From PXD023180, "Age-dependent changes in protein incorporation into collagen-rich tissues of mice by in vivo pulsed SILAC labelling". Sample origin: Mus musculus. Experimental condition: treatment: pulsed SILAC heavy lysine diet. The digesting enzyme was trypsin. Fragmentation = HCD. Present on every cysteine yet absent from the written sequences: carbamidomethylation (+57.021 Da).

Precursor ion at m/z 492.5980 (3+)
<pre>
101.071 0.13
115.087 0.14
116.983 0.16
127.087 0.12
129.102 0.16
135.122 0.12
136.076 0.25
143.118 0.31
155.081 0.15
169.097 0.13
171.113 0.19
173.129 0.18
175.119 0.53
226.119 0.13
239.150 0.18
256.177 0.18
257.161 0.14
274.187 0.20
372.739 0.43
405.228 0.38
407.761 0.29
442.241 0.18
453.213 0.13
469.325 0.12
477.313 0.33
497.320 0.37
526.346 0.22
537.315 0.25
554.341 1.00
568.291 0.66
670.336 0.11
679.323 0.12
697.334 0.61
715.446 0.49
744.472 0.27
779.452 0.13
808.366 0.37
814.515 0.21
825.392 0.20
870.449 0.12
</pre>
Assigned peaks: imm(Q) at 101.071; int(GP-CO) at 127.087; imm(Y) at 136.076; int(GP) at 155.081; y1 at 175.119; int(PQ) at 226.119; b2-NH3 at 239.150; b2 at 256.177; y2-NH3 at 257.161; y2 at 274.187; y3 at 405.228; y7-NH3 2+ at 453.213; a4 at 469.325; b4 at 497.320; a5 at 526.346; b5-NH3 at 537.315; b5 at 554.341; y4 at 568.291; y5-H2O at 679.323; y5 at 697.334; b7 at 779.452; y6-NH3 at 808.366; y6 at 825.392
Leading candidate: VRLQGPQEYMVR - 0.99
Precursor mass error: +0.5 ppm
Intensity explained: 63%
Backbone bonds with an ion: 9 of 11
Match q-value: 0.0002
Source protein: Cartilage intermediate layer protein 2 (Cilp2, D3Z7H8)
Protein's organism: Mus musculus
Residues the ladder does not order: V1-R2, L3-Q4